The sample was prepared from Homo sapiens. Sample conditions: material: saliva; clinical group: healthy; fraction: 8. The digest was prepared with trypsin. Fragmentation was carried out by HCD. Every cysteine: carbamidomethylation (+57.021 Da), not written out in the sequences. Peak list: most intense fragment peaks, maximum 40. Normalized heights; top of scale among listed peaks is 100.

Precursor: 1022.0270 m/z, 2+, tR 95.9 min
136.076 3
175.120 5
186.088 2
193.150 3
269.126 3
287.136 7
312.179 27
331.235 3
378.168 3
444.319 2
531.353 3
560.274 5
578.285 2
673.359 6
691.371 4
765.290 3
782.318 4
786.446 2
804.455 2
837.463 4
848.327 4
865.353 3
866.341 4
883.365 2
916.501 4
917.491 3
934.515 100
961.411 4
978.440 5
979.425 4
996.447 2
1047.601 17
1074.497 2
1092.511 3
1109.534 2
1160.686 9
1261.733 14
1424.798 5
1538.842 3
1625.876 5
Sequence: ANTMSNYTLLPPSLLDHR
Certainty: 99%
Modifications: none | Elemental formula: C89H143N25O28S | Monoisotopic mass: 2042.0255 Da | Error: +6.8 ppm | From protein: Sulfotransferase 2B1 (SULT2B1, O00204) | Location: 251-268 | Taxon: Homo sapiens | Neutral mass: 2042.039 Da
Identified fragments: 934.515: y8, 312.179: y2, 1047.601: y9, 1261.733: y11, 1160.686: y10, 287.136: b3, 175.120: y1, 1424.798: y12, 978.440: b9-H2O, 1625.876: y14, 979.425: b9-NH3, 837.463: y7, 916.501: y8-H2O, 782.318: b7, 866.341: b8-NH3, 765.290: b7-NH3, 1092.511: b10-NH3, 1538.842: y13, 917.491: y8-NH3, 136.076: immonium Y, 865.353: b8-H2O, 269.126: b3-H2O, 996.447: b9, 1109.534: b10, 186.088: b2, 883.365: b8